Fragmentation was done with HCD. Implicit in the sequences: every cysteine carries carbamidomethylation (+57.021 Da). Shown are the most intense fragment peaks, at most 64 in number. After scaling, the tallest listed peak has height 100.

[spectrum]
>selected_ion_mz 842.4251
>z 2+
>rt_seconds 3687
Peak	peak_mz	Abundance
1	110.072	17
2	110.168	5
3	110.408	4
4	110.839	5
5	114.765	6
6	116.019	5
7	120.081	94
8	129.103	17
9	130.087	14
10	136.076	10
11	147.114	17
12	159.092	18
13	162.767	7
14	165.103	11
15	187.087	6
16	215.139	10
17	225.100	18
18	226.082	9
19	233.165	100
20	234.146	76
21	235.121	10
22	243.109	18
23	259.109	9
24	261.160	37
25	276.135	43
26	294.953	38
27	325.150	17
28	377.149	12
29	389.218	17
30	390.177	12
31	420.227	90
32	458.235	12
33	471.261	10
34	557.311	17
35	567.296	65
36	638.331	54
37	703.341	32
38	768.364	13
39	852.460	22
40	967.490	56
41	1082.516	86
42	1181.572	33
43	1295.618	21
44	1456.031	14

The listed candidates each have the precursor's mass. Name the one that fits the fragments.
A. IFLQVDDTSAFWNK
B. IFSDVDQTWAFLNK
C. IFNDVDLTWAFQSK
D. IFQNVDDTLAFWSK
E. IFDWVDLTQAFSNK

The answer is IFQNVDDTLAFWSK, option D.

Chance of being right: 99%
Identified fragments: 147.114 y1; 234.146 y2; 420.227 y3; 567.296 y4; 638.331 y5; 852.460 y7; 967.490 y8; 1082.516 y9; 1181.572 y10; 1295.618 y11; 261.160 b2; 389.218 b3; 129.103 y1-H2O; 130.087 y1-NH3; 703.341 y12-H2O 2+; 233.165 a2; 215.139 int(TL); 243.109 int(QN); 276.135 int(FQ); 390.177 int(FQN); 120.081 F immonium; 159.092 W immonium